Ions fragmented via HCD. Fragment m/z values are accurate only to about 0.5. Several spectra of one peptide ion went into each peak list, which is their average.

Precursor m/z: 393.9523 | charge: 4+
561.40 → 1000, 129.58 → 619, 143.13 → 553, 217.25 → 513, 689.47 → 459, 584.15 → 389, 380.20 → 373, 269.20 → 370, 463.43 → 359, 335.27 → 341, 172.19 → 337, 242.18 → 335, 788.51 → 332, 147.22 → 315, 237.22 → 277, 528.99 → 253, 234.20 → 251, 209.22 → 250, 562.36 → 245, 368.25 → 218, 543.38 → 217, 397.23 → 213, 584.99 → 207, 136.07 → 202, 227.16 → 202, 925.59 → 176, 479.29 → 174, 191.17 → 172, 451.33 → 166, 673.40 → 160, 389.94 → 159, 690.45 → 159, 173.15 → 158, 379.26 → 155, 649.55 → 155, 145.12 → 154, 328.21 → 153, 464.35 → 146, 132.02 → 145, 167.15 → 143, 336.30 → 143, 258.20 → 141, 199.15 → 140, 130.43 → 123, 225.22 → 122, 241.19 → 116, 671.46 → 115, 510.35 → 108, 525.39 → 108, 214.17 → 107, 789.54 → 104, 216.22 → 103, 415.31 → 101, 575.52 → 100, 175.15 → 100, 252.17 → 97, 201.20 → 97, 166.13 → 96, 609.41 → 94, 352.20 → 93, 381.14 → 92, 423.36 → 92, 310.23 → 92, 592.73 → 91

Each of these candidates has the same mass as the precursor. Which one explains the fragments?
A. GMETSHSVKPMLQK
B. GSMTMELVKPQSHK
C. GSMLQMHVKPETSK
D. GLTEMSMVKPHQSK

Selected: C, GSMLQMHVKPETSK. Matched b and y ions stand at 5 for A, 6 for B, 13 for C and 5 for D.

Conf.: secure, 99%
Fragment ions: 145.12: b2; 147.22: y1; 216.22: y2-H2O; 234.20: y2; 258.20: b3-H2O; 335.27: y3; 463.43: y8^2+; 464.35: y4; 528.99: y9^2+; 543.38: y5-H2O; 561.40: y5; 562.36: y5 isotope; 649.55: y11^2+; 671.46: y6-H2O; 689.47: y6; 690.45: y6 isotope; 788.51: y7; 789.54: y7 isotope; 925.59: y8